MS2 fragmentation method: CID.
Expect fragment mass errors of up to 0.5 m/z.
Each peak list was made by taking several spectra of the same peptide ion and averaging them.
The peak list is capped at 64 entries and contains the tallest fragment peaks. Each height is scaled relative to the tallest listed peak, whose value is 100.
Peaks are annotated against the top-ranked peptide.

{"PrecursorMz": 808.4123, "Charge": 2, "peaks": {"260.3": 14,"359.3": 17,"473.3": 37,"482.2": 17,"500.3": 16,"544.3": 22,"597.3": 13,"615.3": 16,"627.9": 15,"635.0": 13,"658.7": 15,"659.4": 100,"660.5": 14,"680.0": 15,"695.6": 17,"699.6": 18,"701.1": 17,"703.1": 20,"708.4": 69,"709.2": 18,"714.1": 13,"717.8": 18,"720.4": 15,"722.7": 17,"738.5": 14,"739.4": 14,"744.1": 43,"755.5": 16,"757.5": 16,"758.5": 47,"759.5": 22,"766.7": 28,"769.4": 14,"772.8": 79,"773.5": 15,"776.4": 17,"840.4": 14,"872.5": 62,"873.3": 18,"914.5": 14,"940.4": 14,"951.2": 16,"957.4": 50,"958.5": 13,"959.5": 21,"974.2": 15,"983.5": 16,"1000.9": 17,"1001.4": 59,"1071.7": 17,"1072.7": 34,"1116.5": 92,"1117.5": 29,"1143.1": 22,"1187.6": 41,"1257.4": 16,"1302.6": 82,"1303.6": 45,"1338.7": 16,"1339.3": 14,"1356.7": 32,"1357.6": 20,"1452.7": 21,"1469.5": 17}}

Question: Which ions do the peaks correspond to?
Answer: 260.3 (y2), 359.3 (y3), 473.3 (y4), 544.3 (y5), 659.4 (y6), 758.5 (y7), 872.5 (y8), 1001.4 (y9), 1116.5 (y10), 1187.6 (y11), 1302.6 (y12), 708.4 (y13++), 500.3 (b5), 615.3 (b6), 957.4 (b9), 1257.4 (b12), 1356.7 (b13), 983.5 (y9-H2O), 482.2 (b5-H2O), 597.3 (b6-H2O), 840.4 (b8-H2O), 940.4 (b9-NH3), 1338.7 (b13-H2O), 1452.7 (b14-NH3), 660.5 (y6 isotope), 759.5 (y7 isotope), 958.5 (b9 isotope), 1117.5 (y10 isotope), 1303.6 (y12 isotope), 1357.6 (b13 isotope)

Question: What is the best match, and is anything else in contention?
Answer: SLIDADENVDANVLK
Certainty: firm, 99%